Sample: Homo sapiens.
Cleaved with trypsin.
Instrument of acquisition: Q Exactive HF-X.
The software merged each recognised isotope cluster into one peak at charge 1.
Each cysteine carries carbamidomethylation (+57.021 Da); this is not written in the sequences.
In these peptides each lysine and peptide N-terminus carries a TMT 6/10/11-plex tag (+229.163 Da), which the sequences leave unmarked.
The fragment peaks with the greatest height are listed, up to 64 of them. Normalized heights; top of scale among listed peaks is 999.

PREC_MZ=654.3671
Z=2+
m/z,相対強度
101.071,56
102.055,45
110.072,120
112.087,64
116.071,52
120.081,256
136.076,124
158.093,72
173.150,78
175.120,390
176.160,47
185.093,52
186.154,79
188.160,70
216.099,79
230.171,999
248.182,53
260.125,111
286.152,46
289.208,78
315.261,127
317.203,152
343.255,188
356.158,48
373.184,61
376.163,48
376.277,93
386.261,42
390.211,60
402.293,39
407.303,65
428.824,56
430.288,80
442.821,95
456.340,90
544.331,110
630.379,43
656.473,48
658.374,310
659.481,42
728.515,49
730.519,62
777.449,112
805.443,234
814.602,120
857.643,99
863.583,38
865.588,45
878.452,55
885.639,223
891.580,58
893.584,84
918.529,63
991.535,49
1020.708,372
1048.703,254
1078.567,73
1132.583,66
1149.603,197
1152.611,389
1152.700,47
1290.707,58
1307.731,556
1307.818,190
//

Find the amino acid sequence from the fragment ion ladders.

Precursor m/z 654.3671, charge 2+, neutral mass 1306.720 Da.

y series | from C-terminus | start H2O + H+ (19.018):
y1 175.120: +156.102 = R
y3 390.211: +215.091 = a mass that would fit N + T, or Q + S
y 878.452: +488.241 = a gap that this step does not resolve
y 991.535: +113.083 = L/I
End of the y ladder to MH+: 316.19 = S with the terminal +229.16

Here is the b series, read from the N-terminus and starting from a proton (1.007):
b1 317.203: +316.196 = S with the terminal +229.16
b2 430.288: +113.085 = L/I
b3 544.331: +114.043 = N
b4 658.374: +114.043 = N
b5 805.443: +147.069 = F
b6 918.529: +113.086 = L/I
Remaining mass between the last b ion and MH+ - H2O: 371.19 = a gap that this step does not resolve

What the steps support is SLNNFL(215.091 Da)R; they leave the rest open. Leu and Ile weigh the same, so both are written L.

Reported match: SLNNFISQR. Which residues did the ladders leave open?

The gap of 215.091 is SQ, calculated 215.091.
Its calculated mass is 1306.720 Da, and the precursor gives 1306.720.

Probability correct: 99%
Fragment annotation:
immonium Q: 101.071
immonium R-NH3: 112.087
immonium F: 120.081
y1-NH3+: 158.093
y1+: 175.120
whole tag: 230.171
y2-NH3+: 286.152
a1+: 289.208
b1+: 317.203
y3-NH3+: 373.184
NNF internal: 376.163
y3+: 390.211
a2+: 402.293
b2+: 430.288
b3+: 544.331
a4+: 630.379
b4+: 658.374
a5+: 777.449
b5+: 805.443
y7+: 878.452
b6+: 918.529
y8+: 991.535
precursor+: 1307.731